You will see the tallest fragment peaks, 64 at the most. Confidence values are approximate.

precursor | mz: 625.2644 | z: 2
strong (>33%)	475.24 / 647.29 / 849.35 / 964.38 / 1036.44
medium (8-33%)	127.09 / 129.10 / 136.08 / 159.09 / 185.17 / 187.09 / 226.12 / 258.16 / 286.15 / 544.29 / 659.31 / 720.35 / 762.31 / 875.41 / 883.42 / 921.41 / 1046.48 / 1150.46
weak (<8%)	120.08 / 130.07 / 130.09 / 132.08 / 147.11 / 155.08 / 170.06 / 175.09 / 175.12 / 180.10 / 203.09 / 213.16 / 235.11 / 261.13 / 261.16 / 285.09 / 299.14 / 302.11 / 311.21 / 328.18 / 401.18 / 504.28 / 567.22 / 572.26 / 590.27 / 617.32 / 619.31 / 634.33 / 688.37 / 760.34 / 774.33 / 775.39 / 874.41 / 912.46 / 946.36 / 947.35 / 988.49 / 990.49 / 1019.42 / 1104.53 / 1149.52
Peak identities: y1 at 175.12 | y4 at 475.24 | y5 at 590.27 | y6 at 647.29 | y7 at 762.31 | y8 at 849.35 | y9 at 964.38 | y10 at 1150.46 | b2 at 286.15 | b3 at 401.18 | y9-H2O at 946.36 | y9-NH3 at 947.35 | y10-NH3++ at 567.22 | a2 at 258.16 | internal WD at 302.11 | imm W at 159.09
Proposed peptide: VWDSDGN(+0.98)GGWR (0.99)
Modifications: deamidation on N7; Calculated mass: 1248.5160 Da; Error: -1.4 ppm; Matched intensity: 47%; Cleavages seen: 8 of 10; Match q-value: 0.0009

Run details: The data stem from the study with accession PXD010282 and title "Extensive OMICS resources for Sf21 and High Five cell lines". Organisms in this study: Spodoptera frugiperda and Trichoplusia ni. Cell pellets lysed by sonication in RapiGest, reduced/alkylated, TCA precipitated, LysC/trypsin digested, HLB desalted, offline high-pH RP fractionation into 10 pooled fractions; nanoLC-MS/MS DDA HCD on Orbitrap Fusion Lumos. Experimental condition: strain: High Five; material: cells; extract: tryptic peptides, high pH reversed-phase prefractionated; method: MaxQuant Andromeda peak list, HCD FTMS. The protease here was trypsin. The peak lists were processed by MaxQuant, which moves fragments of known charge to their 1+ m/z.